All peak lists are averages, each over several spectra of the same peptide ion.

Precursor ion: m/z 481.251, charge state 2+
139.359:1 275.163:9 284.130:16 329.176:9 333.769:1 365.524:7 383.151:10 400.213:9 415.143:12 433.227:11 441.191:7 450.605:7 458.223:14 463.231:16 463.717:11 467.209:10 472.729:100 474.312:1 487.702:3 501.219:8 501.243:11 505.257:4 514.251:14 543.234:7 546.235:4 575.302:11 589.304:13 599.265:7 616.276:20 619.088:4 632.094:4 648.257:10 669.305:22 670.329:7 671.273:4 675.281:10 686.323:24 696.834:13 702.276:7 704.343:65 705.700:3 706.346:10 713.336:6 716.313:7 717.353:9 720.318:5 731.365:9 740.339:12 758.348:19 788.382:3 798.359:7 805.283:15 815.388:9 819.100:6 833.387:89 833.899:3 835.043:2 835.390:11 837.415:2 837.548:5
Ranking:
* KEEAASAAGK (confidence 0.99)
Formula: C39H68N12O16 | Monoisotopic mass: 960.4876 Da | Matched intensity: 58% | Bonds covered: 9 of 9 | Residues the ladder does not order: none
Matched peaks:
275.16 y3
329.18 y4-NH3
433.23 y5
441.19 b4-NH3
458.22 b4
472.73 prec-NH3++
575.30 y7
599.27 b6-NH3
616.28 b6
669.31 b7-H2O
686.32 y8-H2O
704.34 y8
740.34 b8-H2O
758.35 b8
798.36 b9-NH3
815.39 b9
833.39 y9

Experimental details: The sample under study is from Zea mays. For these spectra the fragmentation method was CID.